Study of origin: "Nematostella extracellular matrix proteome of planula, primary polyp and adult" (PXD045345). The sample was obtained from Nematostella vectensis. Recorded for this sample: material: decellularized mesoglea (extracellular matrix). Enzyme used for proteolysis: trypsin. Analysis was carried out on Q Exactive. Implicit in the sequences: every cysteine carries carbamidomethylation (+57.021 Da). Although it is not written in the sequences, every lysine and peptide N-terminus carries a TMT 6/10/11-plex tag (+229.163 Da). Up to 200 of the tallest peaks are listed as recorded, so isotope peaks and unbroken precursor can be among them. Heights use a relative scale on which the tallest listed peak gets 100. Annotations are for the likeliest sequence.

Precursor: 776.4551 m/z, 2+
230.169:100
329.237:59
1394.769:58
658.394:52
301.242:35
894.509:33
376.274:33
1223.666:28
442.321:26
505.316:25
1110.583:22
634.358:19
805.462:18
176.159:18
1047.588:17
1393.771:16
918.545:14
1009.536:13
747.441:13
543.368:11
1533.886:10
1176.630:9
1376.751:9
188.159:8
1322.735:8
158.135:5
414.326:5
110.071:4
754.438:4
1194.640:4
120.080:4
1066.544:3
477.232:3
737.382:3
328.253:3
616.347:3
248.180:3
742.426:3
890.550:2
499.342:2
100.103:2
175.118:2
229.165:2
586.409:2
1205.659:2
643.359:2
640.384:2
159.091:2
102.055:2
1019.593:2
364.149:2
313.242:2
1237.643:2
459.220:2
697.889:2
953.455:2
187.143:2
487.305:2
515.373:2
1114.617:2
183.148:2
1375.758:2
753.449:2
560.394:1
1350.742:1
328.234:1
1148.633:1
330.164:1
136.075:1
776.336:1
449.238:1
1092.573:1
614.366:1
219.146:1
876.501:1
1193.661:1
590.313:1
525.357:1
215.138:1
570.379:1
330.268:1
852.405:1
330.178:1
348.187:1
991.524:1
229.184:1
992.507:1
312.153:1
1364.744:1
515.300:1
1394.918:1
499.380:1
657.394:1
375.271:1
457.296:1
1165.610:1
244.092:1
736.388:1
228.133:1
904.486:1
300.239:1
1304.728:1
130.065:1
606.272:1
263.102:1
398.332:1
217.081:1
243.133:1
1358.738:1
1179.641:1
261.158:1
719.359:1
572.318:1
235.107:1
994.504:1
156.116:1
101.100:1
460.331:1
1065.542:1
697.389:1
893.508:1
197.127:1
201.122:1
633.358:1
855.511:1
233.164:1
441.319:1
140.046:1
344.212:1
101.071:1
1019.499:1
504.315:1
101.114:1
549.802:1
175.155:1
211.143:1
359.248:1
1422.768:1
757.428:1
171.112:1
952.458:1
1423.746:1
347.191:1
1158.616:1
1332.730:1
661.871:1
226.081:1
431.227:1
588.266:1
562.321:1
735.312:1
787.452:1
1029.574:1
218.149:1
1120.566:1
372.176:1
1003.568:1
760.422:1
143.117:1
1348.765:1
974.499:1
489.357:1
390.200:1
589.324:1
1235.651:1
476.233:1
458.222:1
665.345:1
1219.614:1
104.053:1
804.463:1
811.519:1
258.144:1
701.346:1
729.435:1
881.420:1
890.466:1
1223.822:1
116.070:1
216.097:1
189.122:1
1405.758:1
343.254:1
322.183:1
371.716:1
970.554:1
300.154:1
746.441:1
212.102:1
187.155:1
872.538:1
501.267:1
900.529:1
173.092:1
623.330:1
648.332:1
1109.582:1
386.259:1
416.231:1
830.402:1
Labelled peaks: 376.274 (y1 +K); 505.316 (y2 +E); 634.358 (y3 +E); 747.441 (y4 +L); 894.509 (y5 +F); 1009.536 (y6 +D); 1110.583 (y7 +T); 1223.666 (y8 +L); 329.237 (b1 +V); 442.321 (b2 +L); 543.368 (b3 +T); 658.394 (b4 +D); 805.462 (b5 +F); 918.545 (b6 +L); 1047.588 (b7 +E); 1176.630 (b8 +E); 359.248 (y1-NH3); 487.305 (y2-H2O); 616.347 (y3-H2O); 729.435 (y4-H2O); 876.501 (y5-H2O); 991.524 (y6-H2O); 992.507 (y6-NH3); 1092.573 (y7-H2O); 1205.659 (y8-H2O); 525.357 (b3-H2O); 640.384 (b4-H2O); 787.452 (b5-H2O); 900.529 (b6-H2O); 1029.574 (b7-H2O); 1158.616 (b8-H2O); 301.242 (a1); 414.326 (a2); 515.373 (a3); 890.550 (a6); 1019.593 (a7); 1148.633 (a8); 187.143 (int(LT-CO)); 197.127 (int(LT-H2O)); 215.138 (int(LT)); 217.081 (int(TD)); 233.164 (int(FL-CO)); 235.107 (int(DF-CO)); 243.133 (int(LE)); 261.158 (int(FL)); 263.102 (int(DF)); 312.153 (int(LTD-H2O)); 330.164 (int(LTD)); 364.149 (int(TDF)); 372.176 (int(LEE)); 390.200 (int(FLE)); 477.232 (int(LTDF)); 102.055 (imm(E)); 120.080 (imm(F)); 230.169 (intact tag)
First choice: VLTDFLEEK, confident, 99%
Precursor mass error: -0.3 ppm
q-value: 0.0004
Protein's organism: Nematostella vectensis
Residues whose order the peaks leave open: none